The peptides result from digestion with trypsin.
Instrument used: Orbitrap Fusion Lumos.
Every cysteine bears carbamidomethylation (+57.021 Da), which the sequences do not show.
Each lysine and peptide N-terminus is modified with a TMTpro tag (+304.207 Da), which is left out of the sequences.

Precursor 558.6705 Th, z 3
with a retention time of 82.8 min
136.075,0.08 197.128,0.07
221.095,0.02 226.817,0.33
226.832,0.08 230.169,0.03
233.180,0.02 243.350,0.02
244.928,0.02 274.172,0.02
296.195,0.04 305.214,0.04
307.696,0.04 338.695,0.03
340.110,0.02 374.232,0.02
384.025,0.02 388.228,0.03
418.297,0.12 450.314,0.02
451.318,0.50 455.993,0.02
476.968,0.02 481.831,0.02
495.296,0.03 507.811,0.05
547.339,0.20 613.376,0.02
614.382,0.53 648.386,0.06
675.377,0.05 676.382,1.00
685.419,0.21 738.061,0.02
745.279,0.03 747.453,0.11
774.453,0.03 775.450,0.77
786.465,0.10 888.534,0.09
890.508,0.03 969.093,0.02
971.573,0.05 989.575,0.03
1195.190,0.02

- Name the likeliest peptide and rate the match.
  1) LEEVLTAYK [secure, 99%]

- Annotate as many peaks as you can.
  136.075 → imm Y
305.214 → cleaved tag
307.696 → y2^2+
418.297 → b1
451.318 → y1
547.339 → b2
614.382 → y2
648.386 → a3
676.382 → b3
685.419 → y3
747.453 → a4
775.450 → b4
786.465 → y4
888.534 → b5
971.573 → b6-H2O
989.575 → b6

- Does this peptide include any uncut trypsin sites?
  None were missed.